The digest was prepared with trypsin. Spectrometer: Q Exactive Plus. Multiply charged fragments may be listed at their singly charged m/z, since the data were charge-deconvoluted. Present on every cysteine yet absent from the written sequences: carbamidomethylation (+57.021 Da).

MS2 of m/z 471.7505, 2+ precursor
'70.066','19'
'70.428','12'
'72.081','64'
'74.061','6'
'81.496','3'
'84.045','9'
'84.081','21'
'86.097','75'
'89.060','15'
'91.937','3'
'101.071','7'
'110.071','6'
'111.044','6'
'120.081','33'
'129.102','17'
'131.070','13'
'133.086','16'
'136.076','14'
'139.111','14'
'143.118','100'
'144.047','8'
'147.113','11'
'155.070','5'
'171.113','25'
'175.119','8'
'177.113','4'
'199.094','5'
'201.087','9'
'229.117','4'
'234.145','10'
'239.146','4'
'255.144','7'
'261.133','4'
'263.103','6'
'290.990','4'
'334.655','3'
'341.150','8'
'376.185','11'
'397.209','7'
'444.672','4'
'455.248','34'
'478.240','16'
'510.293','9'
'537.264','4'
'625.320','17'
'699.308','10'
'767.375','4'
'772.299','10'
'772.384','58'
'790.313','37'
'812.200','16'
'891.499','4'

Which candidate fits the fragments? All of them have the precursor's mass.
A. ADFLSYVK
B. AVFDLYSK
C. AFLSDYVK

Best fit: B
Matching the b and y ions to the spectrum gives 1 for A, 7 for B and 1 for C.

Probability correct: 99%
Fragment annotation: 72.081 = imm. V | 84.081 = imm. K-NH3 | 86.097 = imm. L/I | 120.081 = imm. F | 129.102 = y1-H2O | 136.076 = imm. Y | 143.118 = a2 | 147.113 = y1 | 171.113 = b2 | 229.117 = internal DL | 234.145 = y2 | 263.103 = internal FD | 376.185 = internal FDL | 397.209 = y3 | 510.293 = y4 | 625.320 = y5 | 772.384 = y6